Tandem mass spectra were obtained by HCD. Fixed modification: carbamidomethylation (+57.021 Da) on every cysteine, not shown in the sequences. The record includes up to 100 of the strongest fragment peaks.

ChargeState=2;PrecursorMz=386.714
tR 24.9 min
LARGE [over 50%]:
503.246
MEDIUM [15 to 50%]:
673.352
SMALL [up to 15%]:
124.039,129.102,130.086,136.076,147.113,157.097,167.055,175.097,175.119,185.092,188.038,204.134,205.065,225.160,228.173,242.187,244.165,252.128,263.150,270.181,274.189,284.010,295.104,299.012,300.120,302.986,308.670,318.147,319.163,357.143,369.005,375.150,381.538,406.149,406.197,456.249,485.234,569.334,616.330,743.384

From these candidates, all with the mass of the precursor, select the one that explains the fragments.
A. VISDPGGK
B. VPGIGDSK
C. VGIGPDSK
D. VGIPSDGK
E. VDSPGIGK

Answer: D
Count of matched b and y ions: 3 for A, 3 for B, 8 for C, 11 for D and 3 for E.

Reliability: 99%
Fragment annotation:
- a2, 129.102
- y1-NH3, 130.086
- y1, 147.113
- b2, 157.097
- internal PS, 185.092
- y2, 204.134
- a3, 242.187
- y5²⁺, 252.128
- b3, 270.181
- internal PSD, 300.120
- y6²⁺, 308.670
- y3, 319.163
- internal PSDG, 357.143
- y4, 406.197
- y5-H2O, 485.234
- y5, 503.246
- y6, 616.330
- y7, 673.352